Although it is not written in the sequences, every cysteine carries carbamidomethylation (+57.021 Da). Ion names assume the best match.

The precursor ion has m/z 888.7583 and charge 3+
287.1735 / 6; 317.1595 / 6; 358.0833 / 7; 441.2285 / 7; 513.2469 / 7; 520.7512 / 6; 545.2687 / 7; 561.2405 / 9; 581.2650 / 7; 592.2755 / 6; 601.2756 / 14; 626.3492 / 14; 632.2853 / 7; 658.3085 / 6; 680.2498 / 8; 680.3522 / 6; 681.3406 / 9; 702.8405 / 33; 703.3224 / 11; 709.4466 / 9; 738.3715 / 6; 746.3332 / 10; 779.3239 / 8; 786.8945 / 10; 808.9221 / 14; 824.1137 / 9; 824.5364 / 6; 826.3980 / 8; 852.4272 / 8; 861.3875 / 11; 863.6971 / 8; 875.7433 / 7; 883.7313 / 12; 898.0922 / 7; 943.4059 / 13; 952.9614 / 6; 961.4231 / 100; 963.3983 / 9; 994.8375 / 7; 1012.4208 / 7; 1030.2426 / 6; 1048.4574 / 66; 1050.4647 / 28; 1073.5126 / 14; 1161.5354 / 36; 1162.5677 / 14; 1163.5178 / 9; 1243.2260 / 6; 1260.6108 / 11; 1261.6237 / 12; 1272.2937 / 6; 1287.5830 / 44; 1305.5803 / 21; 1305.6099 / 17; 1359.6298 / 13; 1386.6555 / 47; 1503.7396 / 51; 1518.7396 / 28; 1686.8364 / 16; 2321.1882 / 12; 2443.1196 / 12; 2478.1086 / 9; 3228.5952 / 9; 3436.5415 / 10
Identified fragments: 581.27: y10++ | 626.35: b6 | 680.35: y12++ | 702.84: b14++ | 808.92: b16++ | 852.43: b17++ | 943.41: y8-H2O | 961.42: y8 | 1048.46: y9 | 1073.51: b11 | 1161.54: y10 | 1260.61: y11 | 1261.62: y11 iso1 | 1287.58: b13-H2O | 1305.61: b13 | 1386.66: b14-H2O | 1503.74: b15 | 1686.84: b17-NH3
Ranked matches:
- GKPTLESSSDAMTVVLSTDYANSYK (0.90)
Theoretical neutral mass: 2663.2636 Da
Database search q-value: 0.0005
Taxon: Mus musculus
Neutral mass: 2663.253 Da
Order not fixed by the main ion series: G1-E6, S7-A11, M12-T13, T18-K25

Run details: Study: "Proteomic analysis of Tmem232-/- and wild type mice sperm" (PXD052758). The sample originates from Mus musculus. The proteins had been digested by trypsin. Instrument = timsTOF Pro. Peaks come from MaxQuant's processed lists, in which most multiply charged fragments are given as 1+.